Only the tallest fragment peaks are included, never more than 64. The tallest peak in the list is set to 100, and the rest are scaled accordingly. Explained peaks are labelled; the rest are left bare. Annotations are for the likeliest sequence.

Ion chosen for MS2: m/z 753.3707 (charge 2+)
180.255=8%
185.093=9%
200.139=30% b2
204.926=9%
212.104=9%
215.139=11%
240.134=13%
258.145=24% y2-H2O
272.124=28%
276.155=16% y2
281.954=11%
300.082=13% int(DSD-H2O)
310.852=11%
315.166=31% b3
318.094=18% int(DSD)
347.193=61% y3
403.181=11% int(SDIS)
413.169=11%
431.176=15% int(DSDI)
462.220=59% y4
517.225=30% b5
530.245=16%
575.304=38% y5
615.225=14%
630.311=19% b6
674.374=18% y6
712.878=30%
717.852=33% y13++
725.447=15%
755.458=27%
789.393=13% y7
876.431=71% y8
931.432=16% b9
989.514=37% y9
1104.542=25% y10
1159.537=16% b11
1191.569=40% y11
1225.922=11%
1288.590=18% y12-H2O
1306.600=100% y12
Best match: AKDSDISDVLDAEK (0.99)
Molecular formula: C62H104N16O27; Calculated mass: 1504.7257 Da; Explained intensity: 76%; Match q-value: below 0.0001; Order not shown by the fragments: E13-K14

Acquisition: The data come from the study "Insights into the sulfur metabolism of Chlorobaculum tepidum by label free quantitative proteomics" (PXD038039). The sample originates from Chlorobaculum tepidum TLS. Enzyme used for proteolysis: trypsin. Note that fragmentation was by HCD.